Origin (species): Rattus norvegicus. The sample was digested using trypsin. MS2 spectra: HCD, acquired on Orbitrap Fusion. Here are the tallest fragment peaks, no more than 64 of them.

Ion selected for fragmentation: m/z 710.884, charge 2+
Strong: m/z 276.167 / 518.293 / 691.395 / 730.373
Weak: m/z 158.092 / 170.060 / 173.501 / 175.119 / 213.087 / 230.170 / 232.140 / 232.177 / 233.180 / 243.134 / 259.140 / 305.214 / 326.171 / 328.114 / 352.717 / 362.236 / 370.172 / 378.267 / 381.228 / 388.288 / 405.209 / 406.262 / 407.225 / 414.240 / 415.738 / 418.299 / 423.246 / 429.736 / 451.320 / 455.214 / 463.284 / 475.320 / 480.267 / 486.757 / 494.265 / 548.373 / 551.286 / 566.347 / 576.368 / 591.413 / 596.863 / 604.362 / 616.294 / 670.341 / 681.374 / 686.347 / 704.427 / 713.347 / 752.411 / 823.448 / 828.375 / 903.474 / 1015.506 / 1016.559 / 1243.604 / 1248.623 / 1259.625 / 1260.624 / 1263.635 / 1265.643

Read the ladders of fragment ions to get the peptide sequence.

The uncharged mass of the precursor at m/z 710.884 (2+) is 1419.753 Da.

y series (read from the C-terminus; start 19.018, water plus a proton):
y1 175.119: +156.101 = R
y2 276.167: +101.048 = T
y3 405.209: +129.042 = E
y4 518.293: +113.084 = L/I
y6 730.373: +212.080 = a gap that may be D + P (this step gives no order)
y? 1015.506: +285.133 = a gap that may be E + R, or V + W (this step gives no order)
The whole peptide (MH+) lies 405.25 above the last y ion, matching T with the terminal +304.21

In the b series, reading runs from the N-terminus and begins at a proton (1.007):
b1 406.262: +405.255 = T with the terminal +304.21
b2 463.284: +57.022 = G
b3 576.368: +113.084 = L/I
b4 691.395: +115.027 = D
b6 903.474: +212.079 = a gap that may be D + P (this step gives no order)
b7 1016.559: +113.085 = L/I
From the last b ion to the whole peptide (MH+, less water): 386.19 = a gap that this step does not resolve

The steps fix [TMTpro]-TGLD<gap 212.079>LETR, where a mass stands for residues that they leave open. I and L are not distinguished.

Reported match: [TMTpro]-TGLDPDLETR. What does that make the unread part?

212.079: PD, 212.080 by calculation
Peptide mass: 1419.753 Da (calculated).

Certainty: 99%
Assigned peaks: y1-NH3 158.092, y1 175.119, internal-DP 213.087, internal-LE 243.134, y2-NH3 259.140, y2 276.167, tag ion 305.214, internal-LDP 326.171, internal-DPD 328.114, a1 378.267, y3 405.209, b1 406.262, internal-PDLE 455.214, b2 463.284, y4 518.293, a3 548.373, b3 576.368, y5-NH3 616.294, b4 691.395, y6-NH3 713.347, y6 730.373, y7-NH3 828.375, b6 903.474, y9 1015.506, b7 1016.559